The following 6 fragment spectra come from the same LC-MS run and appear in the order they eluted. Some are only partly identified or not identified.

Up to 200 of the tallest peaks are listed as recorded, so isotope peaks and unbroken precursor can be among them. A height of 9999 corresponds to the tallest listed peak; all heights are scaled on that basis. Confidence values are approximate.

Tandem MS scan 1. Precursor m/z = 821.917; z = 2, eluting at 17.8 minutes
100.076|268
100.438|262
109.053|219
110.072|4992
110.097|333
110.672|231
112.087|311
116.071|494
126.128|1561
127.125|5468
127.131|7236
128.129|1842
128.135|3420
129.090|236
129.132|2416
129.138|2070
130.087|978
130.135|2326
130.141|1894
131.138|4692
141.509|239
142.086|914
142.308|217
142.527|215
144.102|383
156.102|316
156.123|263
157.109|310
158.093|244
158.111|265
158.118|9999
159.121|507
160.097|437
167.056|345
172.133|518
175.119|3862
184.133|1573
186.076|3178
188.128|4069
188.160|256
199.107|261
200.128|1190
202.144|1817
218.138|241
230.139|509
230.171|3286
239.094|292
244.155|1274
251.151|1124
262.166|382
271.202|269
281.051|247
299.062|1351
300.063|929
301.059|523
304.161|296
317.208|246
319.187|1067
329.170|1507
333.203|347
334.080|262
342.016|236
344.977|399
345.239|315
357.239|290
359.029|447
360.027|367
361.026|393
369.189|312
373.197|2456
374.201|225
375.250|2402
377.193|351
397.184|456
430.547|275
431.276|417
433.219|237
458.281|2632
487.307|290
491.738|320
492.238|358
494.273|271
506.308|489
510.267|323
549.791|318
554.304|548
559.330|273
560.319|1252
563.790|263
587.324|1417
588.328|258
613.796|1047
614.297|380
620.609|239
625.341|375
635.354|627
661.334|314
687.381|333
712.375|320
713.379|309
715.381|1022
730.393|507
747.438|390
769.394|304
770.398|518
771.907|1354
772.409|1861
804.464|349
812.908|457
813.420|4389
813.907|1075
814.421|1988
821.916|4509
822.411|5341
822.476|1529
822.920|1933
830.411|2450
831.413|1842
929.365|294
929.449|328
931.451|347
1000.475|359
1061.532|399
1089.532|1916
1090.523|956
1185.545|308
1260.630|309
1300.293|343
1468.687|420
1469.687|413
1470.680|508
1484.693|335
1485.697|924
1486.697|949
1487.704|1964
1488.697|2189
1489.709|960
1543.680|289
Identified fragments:
- y1 +R, 175.119
- y2 +E, 304.161
- y4 +HL, 554.304
- y5 +A, 625.341
- y6 +S, 712.375
- y7 +T, 813.420
- y10 +EQD, 1185.545
- b1 +(+229.16)-K(+100.02), 458.281
- b2 +E, 587.324
- b3 +Q, 715.381
- b4 +D, 830.411
- b5 +T, 931.451
- b7 +SA, 1089.532
- b8++ +H, 613.796
- y1-H2O, 157.109
- y1-NH3, 158.093
- b6-H2O, 1000.475
- b9-H2O++, 661.334
- a2, 559.330
- a3, 687.381
- a7, 1061.532
- precursor-H2O++, 812.908
- precursor++, 821.916
- int(TSAH), 397.184
- imm H, 110.072
- imm R-NH3, 112.087
- whole tag, 230.171
- reporter, 126.128
- reporter, 127.125
- reporter, 127.131
- reporter, 128.129
- reporter, 128.135
- reporter, 129.132
- reporter, 129.138
- reporter, 130.135
- reporter, 130.141
- reporter, 131.138
- b2 isotope, 588.328
- b8++ isotope, 614.297
- y7 isotope, 814.421
- precursor++ isotope, 822.411
- b4 isotope, 831.413
Sequence: (+229.16)-K(+100.02)EQDTSAHLER
Confidence: 90%

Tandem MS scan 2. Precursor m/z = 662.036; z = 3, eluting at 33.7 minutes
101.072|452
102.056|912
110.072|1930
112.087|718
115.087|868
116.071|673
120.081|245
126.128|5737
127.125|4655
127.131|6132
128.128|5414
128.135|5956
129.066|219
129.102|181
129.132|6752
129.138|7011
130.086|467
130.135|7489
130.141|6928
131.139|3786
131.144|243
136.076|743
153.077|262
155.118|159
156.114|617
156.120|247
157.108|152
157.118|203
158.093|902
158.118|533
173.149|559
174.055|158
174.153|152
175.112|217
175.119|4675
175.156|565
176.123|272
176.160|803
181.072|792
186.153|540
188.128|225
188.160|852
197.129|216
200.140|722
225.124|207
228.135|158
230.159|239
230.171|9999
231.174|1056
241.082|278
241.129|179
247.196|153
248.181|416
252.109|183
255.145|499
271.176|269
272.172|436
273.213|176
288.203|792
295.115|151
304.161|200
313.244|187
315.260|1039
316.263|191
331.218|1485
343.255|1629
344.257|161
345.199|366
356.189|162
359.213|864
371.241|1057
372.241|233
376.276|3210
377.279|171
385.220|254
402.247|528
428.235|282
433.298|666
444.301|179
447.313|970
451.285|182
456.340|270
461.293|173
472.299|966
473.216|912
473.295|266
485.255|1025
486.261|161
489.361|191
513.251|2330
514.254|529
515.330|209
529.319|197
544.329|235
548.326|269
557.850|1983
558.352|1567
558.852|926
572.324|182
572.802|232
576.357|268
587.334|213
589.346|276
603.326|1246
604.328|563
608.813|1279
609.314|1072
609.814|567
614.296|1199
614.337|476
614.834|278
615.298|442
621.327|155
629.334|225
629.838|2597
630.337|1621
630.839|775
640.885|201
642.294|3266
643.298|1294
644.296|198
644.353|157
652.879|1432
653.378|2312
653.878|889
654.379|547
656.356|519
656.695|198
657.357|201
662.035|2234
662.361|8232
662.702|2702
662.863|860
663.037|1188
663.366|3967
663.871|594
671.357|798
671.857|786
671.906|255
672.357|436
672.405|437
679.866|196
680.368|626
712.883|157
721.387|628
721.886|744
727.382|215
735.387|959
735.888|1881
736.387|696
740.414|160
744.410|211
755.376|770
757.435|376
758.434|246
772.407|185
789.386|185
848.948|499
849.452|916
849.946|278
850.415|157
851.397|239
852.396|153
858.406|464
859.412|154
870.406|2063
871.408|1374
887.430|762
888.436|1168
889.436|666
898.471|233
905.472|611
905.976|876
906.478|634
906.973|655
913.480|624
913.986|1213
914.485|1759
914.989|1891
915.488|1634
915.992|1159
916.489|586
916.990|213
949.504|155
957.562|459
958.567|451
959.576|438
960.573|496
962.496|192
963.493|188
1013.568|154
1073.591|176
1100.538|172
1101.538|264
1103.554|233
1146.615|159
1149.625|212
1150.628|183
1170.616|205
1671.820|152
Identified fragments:
- y1 +R, 175.119
- y2 +I, 288.203
- y3 +N, 402.247
- y4 +I, 515.330
- y6 +NQ, 757.435
- y7++ +K(+229.16), 557.850
- y9++ +ID, 671.906
- b1 +(+229.16)-D, 345.199
- b3 +GE(-18.01), 513.251
- b4 +E, 642.294
- b5 +I, 755.376
- b6 +D, 870.406
- b7++ +K(+229.16), 614.337
- b8++ +N, 671.357
- b9++ +Q, 735.387
- b11++ +IN, 848.948
- y1-H2O, 157.108
- y1-NH3, 158.093
- y2-NH3, 271.176
- y3-NH3, 385.220
- a3, 485.255
- a4, 614.296
- a5, 727.382
- precursor-NH3+++, 656.356
- precursor+++, 662.035
- int(DK(+229.16)N), 587.334
- imm Q, 101.072
- imm E, 102.056
- imm R-NH3, 112.087
- whole tag, 230.171
- reporter, 126.128
- reporter, 127.125
- reporter, 127.131
- reporter, 128.128
- reporter, 128.135
- reporter, 129.132
- reporter, 129.138
- reporter, 130.135
- reporter, 130.141
- reporter, 131.139
- reporter, 131.144
- y1 isotope, 176.123
- whole tag isotope, 231.174
- a3 isotope, 486.261
- b3 isotope, 514.254
- y7++ isotope, 558.352
- y7++ 2nd isotope, 558.852
- b7++ isotope, 614.834
- a4 isotope, 615.298
- b4 isotope, 643.298
- b4 2nd isotope, 644.296
- precursor-NH3+++ isotope, 656.695
- b8++ isotope, 671.857
- b8++ 2nd isotope, 672.357
- y6 isotope, 758.434
- b11++ isotope, 849.452
- b11++ 2nd isotope, 849.946
- b6 isotope, 871.408
Sequence: (+229.16)-DGE(-18.01)EIDK(+229.16)NQINIR
Confidence: 60%
Runners-up: (+229.16)-D(-18.01)GEEIDK(+229.16)NQINIR [25%]
The fragments leave the site open.

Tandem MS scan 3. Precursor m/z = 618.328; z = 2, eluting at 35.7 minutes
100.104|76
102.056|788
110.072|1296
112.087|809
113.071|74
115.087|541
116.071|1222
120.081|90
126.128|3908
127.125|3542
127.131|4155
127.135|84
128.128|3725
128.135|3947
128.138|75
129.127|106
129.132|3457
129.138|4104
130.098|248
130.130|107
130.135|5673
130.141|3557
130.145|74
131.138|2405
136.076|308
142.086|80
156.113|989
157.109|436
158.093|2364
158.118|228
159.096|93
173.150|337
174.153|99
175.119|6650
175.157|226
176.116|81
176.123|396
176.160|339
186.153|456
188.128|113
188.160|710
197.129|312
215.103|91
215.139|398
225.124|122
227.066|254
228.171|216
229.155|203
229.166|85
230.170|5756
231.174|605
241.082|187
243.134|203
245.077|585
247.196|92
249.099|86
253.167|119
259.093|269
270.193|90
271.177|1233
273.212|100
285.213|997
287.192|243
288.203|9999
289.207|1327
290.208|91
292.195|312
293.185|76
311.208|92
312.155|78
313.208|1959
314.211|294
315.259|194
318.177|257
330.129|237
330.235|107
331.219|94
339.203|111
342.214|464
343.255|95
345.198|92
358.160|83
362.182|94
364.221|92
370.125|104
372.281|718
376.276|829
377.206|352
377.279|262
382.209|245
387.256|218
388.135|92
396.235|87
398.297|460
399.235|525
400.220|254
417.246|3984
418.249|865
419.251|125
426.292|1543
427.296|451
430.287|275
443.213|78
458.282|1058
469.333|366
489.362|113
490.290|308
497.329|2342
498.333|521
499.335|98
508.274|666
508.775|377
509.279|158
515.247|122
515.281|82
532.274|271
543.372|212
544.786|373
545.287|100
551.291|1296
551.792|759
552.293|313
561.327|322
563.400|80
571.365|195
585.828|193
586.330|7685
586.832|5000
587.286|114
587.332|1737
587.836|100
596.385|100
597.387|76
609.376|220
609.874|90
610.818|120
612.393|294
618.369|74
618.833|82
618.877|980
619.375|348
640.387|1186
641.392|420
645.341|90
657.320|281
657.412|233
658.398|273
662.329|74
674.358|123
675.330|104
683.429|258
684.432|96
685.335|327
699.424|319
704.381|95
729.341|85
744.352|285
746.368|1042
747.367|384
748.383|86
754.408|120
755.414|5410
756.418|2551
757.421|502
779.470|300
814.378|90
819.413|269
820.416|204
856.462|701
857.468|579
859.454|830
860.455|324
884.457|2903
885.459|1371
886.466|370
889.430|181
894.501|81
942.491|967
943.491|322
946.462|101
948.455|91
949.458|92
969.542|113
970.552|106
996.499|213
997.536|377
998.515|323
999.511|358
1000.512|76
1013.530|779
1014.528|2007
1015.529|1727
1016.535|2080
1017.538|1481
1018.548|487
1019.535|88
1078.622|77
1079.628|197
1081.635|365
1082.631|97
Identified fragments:
- y1 +R, 175.119
- y2 +L, 288.203
- y3 +E, 417.246
- y4 +D, 532.274
- y5 +E(+14.02), 675.330
- y6 +A, 746.368
- y7 +L, 859.454
- b1 +(+229.16)-M(+15.99), 377.206
- b2 +L, 490.290
- b3 +A, 561.327
- b4 +E(+14.02), 704.381
- b5 +D, 819.413
- b6 +E, 948.455
- y1-H2O, 157.109
- y1-NH3, 158.093
- y2-H2O, 270.193
- y2-NH3, 271.177
- y3-H2O, 399.235
- y3-NH3, 400.220
- y4-NH3, 515.247
- y5-H2O, 657.320
- y6-NH3, 729.341
- b2-CH4SO, 426.292
- b3-CH4SO, 497.329
- b4-CH4SO, 640.387
- b5-CH4SO, 755.414
- b6-CH4SO, 884.457
- b7-CH4SO, 997.536
- precursor-CH4SO++, 586.330
- int(AE(+14.02)D), 330.129
- int(DEL), 358.160
- int(E(+14.02)DE-H2O), 370.125
- int(E(+14.02)DE), 388.135
- int(LAE(+14.02)D), 443.213
- imm E, 102.056
- imm R-NH3, 112.087
- whole tag, 230.170
- reporter, 126.128
- reporter, 127.125
- reporter, 127.131
- reporter, 127.135
- reporter, 128.128
- reporter, 128.135
- reporter, 128.138
- reporter, 129.127
- reporter, 129.132
- reporter, 129.138
- reporter, 130.130
- reporter, 130.135
- reporter, 130.141
- reporter, 130.145
- reporter, 131.138
- y1-NH3 isotope, 159.096
- y1 isotope, 176.123
- whole tag isotope, 231.174
- y2 isotope, 289.207
- y2 2nd isotope, 290.208
- y3 isotope, 418.249
- y3 2nd isotope, 419.251
- b2-CH4SO isotope, 427.296
- b3-CH4SO isotope, 498.333
- b3-CH4SO 2nd isotope, 499.335
- precursor-CH4SO++ isotope, 586.832
- precursor-CH4SO++ 2nd isotope, 587.332
- precursor-CH4SO++ 3rd isotope, 587.836
- b4-CH4SO isotope, 641.392
- y6 isotope, 747.367
- b5-CH4SO isotope, 756.418
- b5-CH4SO 2nd isotope, 757.421
- b5 isotope, 820.416
- y7 isotope, 860.455
- b6-CH4SO isotope, 885.459
- b6-CH4SO 2nd isotope, 886.466
- b6 isotope, 949.458
Sequence: (+229.16)-M(+15.99)LAE(+14.02)DELR
Confidence: 90%

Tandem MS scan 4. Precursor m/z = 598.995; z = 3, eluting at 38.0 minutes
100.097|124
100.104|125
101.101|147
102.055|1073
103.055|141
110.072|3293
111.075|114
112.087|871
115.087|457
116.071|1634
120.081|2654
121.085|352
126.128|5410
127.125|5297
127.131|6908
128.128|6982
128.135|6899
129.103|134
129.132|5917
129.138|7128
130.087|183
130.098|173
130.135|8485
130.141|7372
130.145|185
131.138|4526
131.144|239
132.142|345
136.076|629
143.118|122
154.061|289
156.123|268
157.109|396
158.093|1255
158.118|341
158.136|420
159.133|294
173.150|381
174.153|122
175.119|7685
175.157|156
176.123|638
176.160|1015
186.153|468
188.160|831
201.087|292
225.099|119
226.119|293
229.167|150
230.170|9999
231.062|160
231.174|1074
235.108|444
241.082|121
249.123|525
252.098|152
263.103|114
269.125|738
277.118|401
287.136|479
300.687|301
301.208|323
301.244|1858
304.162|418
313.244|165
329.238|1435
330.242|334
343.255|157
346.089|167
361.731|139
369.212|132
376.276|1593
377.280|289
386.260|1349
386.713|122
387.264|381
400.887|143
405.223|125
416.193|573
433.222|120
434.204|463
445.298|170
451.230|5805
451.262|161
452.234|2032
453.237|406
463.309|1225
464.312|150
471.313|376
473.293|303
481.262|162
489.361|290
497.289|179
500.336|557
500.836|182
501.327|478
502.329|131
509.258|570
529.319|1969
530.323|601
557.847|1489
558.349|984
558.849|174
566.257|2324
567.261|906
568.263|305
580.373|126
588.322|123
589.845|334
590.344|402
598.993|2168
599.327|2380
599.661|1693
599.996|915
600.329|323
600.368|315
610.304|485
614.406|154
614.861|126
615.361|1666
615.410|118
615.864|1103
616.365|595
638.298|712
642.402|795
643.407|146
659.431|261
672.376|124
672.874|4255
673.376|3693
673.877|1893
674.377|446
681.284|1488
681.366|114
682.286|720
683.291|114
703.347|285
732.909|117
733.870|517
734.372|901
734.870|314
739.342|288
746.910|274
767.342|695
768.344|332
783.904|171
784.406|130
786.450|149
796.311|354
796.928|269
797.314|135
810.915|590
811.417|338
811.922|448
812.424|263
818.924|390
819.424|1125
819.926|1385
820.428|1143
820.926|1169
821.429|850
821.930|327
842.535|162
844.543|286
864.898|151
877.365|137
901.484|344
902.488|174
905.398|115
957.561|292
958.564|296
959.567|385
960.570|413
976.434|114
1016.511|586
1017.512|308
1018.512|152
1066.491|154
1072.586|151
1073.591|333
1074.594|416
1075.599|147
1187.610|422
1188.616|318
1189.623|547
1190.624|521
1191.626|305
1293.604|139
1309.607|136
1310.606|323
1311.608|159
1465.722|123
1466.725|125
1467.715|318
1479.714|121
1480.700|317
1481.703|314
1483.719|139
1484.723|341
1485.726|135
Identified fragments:
- y1 +R, 175.119
- y2 +E, 304.162
- y3 +F, 451.230
- y3++, 226.119
- y4 +D, 566.257
- y5 +D, 681.284
- y6 +D, 796.311
- y10, 1466.725
- y10++, 733.870
- b1 +(+229.16)-V, 329.238
- b2 +G, 386.260
- b3 +E(+14.02), 529.319
- b4 +L, 642.402
- b5++ +K(+229.16), 500.336
- b6++ +D, 557.847
- b7++ +D, 615.361
- b8++ +D, 672.874
- y1-H2O, 157.109
- y1-NH3, 158.093
- y2-NH3, 287.136
- y3-H2O, 433.222
- y3-NH3, 434.204
- a1, 301.244
- a3, 501.327
- a4, 614.406
- precursor+++, 598.993
- int(GE(+14.02)), 201.087
- int(DD), 231.062
- int(DF-CO), 235.108
- int(FE-CO), 249.123
- int(DF), 263.103
- int(FE), 277.118
- int(DDD), 346.089
- int(K(+229.16)D-CO), 445.298
- int(K(+229.16)D), 473.293
- int(K(+229.16)DD), 588.322
- int(K(+229.16)DDD), 703.347
- imm E, 102.055
- imm R-NH3, 112.087
- imm F, 120.081
- whole tag, 230.170
- reporter, 126.128
- reporter, 127.125
- reporter, 127.131
- reporter, 128.128
- reporter, 128.135
- reporter, 129.132
- reporter, 129.138
- reporter, 130.135
- reporter, 130.141
- reporter, 130.145
- reporter, 131.138
- reporter, 131.144
- imm F isotope, 121.085
- reporter isotope, 132.142
- y1 isotope, 176.123
- whole tag isotope, 231.174
- b1 isotope, 330.242
- b2 isotope, 387.264
- y3 isotope, 452.234
- y3 2nd isotope, 453.237
- b5++ isotope, 500.836
- a3 isotope, 502.329
- b3 isotope, 530.323
- b6++ isotope, 558.349
- b6++ 2nd isotope, 558.849
- y4 isotope, 567.261
- y4 2nd isotope, 568.263
- precursor+++ isotope, 599.327
- precursor+++ 2nd isotope, 599.661
- precursor+++ 3rd isotope, 599.996
- a4 isotope, 615.410
- b7++ isotope, 615.864
- b7++ 2nd isotope, 616.365
- b4 isotope, 643.407
- b8++ isotope, 673.376
- b8++ 2nd isotope, 673.877
- b8++ 3rd isotope, 674.377
- y5 isotope, 682.286
- y5 2nd isotope, 683.291
- y10++ isotope, 734.372
- y10++ 2nd isotope, 734.870
- y6 isotope, 797.314
Sequence: (+229.16)-VGE(+14.02)LK(+229.16)DDDFER
Confidence: 90%

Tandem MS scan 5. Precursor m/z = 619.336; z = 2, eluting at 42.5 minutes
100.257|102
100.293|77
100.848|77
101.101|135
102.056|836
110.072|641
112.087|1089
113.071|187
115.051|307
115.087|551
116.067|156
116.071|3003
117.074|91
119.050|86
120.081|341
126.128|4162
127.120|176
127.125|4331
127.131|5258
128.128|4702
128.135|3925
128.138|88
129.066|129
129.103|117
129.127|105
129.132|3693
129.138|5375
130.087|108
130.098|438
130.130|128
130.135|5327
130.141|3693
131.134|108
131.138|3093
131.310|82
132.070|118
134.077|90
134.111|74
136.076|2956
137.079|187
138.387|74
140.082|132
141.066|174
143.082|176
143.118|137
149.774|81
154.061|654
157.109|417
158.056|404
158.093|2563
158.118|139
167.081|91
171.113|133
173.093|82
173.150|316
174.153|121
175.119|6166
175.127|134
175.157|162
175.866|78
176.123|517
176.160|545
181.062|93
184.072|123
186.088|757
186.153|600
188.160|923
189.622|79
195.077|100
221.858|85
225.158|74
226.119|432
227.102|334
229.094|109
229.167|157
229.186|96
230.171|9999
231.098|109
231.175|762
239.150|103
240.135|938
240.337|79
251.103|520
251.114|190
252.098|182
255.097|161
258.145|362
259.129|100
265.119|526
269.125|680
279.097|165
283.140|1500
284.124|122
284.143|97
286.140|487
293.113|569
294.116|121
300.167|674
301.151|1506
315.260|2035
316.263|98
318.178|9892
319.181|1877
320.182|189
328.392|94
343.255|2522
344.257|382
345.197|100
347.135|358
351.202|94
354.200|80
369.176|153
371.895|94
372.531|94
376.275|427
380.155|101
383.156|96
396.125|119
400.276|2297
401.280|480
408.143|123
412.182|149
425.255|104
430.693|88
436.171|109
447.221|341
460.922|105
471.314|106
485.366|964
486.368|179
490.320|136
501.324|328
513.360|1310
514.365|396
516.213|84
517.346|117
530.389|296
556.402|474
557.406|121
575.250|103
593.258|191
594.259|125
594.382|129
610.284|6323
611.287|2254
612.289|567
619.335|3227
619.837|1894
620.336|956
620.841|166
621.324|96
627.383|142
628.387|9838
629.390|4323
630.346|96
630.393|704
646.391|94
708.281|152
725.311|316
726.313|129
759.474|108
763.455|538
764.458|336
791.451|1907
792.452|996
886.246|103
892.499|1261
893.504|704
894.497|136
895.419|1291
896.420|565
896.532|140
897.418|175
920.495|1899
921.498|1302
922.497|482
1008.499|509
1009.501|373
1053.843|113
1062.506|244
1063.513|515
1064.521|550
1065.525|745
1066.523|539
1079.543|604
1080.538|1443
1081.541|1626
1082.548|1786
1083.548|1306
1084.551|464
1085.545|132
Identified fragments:
- y1 +R, 175.119
- y2 +E(+14.02), 318.178
- y3 +E, 447.221
- y4 +Y, 610.284
- y5 +D, 725.311
- y7 +GL, 895.419
- b1 +(+229.16)-L, 343.255
- b2 +G, 400.276
- b3 +L, 513.360
- b4 +D, 628.387
- b5 +Y, 791.451
- b6 +E, 920.495
- y1-H2O, 157.109
- y1-NH3, 158.093
- y2-H2O, 300.167
- y2-NH3, 301.151
- y4-NH3, 593.258
- y5-NH3, 708.281
- a1, 315.260
- a3, 485.366
- a5, 763.455
- a6, 892.499
- precursor++, 619.335
- int(GL-CO), 143.118
- int(GL), 171.113
- int(DY-CO), 251.103
- int(YE-CO), 265.119
- int(DY), 279.097
- int(GLD), 286.140
- int(YE), 293.113
- int(DYE), 408.143
- int(YEE(+14.02)), 436.171
- imm E, 102.056
- imm R-NH3, 112.087
- imm Y, 136.076
- whole tag, 230.171
- reporter, 126.128
- reporter, 127.120
- reporter, 127.125
- reporter, 127.131
- reporter, 128.128
- reporter, 128.135
- reporter, 128.138
- reporter, 129.127
- reporter, 129.132
- reporter, 129.138
- reporter, 130.130
- reporter, 130.135
- reporter, 130.141
- reporter, 131.134
- reporter, 131.138
- imm Y isotope, 137.079
- whole tag isotope, 231.175
- int(YE) isotope, 294.116
- a1 isotope, 316.263
- y2 isotope, 319.181
- y2 2nd isotope, 320.182
- b1 isotope, 344.257
- b2 isotope, 401.280
- a3 isotope, 486.368
- b3 isotope, 514.365
- y4-NH3 isotope, 594.259
- y4 isotope, 611.287
- y4 2nd isotope, 612.289
- precursor++ isotope, 619.837
- precursor++ 2nd isotope, 620.336
- precursor++ 3rd isotope, 620.841
- b4 isotope, 629.390
- b4 2nd isotope, 630.393
- y5 isotope, 726.313
- a5 isotope, 764.458
- b5 isotope, 792.452
- a6 isotope, 893.504
- y7 isotope, 896.420
- y7 2nd isotope, 897.418
- b6 isotope, 921.498
- b6 2nd isotope, 922.497
Sequence: (+229.16)-LGLDYEE(+14.02)R
Confidence: 90%

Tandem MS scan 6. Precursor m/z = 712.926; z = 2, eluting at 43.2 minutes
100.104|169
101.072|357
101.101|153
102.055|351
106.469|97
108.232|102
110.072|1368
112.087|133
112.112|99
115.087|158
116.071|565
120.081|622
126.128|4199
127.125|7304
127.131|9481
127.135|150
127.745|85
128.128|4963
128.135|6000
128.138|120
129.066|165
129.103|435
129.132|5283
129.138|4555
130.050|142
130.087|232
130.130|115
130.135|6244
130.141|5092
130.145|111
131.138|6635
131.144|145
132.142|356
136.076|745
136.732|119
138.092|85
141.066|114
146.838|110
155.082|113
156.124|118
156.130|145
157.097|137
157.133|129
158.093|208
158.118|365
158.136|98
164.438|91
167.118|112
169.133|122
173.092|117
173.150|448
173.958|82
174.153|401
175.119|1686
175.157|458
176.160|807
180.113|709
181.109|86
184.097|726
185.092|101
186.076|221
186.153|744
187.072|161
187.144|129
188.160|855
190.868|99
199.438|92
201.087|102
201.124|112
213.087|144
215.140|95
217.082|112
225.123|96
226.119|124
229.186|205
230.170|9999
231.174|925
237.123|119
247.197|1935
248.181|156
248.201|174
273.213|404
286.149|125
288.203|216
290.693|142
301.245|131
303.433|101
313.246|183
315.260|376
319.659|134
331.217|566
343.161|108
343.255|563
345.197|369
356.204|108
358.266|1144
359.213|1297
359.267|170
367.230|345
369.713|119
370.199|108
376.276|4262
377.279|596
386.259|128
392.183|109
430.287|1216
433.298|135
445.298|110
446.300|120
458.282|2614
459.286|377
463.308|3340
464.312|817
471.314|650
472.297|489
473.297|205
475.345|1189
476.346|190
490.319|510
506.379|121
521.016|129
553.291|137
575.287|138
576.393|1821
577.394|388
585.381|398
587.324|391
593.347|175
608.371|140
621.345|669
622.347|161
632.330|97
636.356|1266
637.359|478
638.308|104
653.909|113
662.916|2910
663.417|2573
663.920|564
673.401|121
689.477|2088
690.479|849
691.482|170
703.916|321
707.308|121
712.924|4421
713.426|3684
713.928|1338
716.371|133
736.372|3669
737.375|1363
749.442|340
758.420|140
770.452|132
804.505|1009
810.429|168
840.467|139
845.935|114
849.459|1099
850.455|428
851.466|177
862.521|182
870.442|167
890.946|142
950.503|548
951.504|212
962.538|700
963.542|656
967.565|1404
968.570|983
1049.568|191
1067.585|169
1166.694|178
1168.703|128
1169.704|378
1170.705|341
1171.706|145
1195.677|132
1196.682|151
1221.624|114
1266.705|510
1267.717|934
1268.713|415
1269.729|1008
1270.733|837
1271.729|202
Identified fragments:
- y1 +K(+229.16), 376.276
- y2 +S, 463.308
- y3 +I, 576.393
- y4 +I, 689.477
- y5 +D, 804.505
- y6 +Y, 967.565
- b1 +(+229.16)-K(+100.02), 458.282
- b2 +Y, 621.345
- b3 +D, 736.372
- b4 +I, 849.459
- b5 +I, 962.538
- b6 +S, 1049.568
- y1-H2O, 358.266
- y2-H2O, 445.298
- a1, 430.287
- a2, 593.347
- precursor-H2O++, 703.916
- precursor++, 712.924
- int(YDI), 392.183
- imm Y, 136.076
- whole tag, 230.170
- reporter, 126.128
- reporter, 127.125
- reporter, 127.131
- reporter, 127.135
- reporter, 128.128
- reporter, 128.135
- reporter, 128.138
- reporter, 129.132
- reporter, 129.138
- reporter, 130.130
- reporter, 130.135
- reporter, 130.141
- reporter, 130.145
- reporter, 131.138
- reporter, 131.144
- reporter isotope, 132.142
- whole tag isotope, 231.174
- y1-H2O isotope, 359.267
- y1 isotope, 377.279
- b1 isotope, 459.286
- y2 isotope, 464.312
- y3 isotope, 577.394
- b2 isotope, 622.347
- y4 isotope, 690.479
- y4 2nd isotope, 691.482
- precursor++ isotope, 713.426
- precursor++ 2nd isotope, 713.928
- b3 isotope, 737.375
- b4 isotope, 850.455
- b4 2nd isotope, 851.466
- b5 isotope, 963.542
- y6 isotope, 968.570
Sequence: (+229.16)-K(+100.02)YDIISK(+229.16)
Confidence: 90%

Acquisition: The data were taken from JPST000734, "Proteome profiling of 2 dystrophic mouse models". The sample originates from Mus musculus. The sample: strain: C57BL/6 background; material: tibialis anterior muscle; health: mixed: healthy and Duchenne muscular dystrophy models; time: 80 weeks of age; multiplexed genotypes: wild type, mdx, mdx52 (3 mice each); fraction: IEF fraction 38. Peptides were generated by digestion with trypsin. MS/MS on Q Exactive, fragmentation by HCD.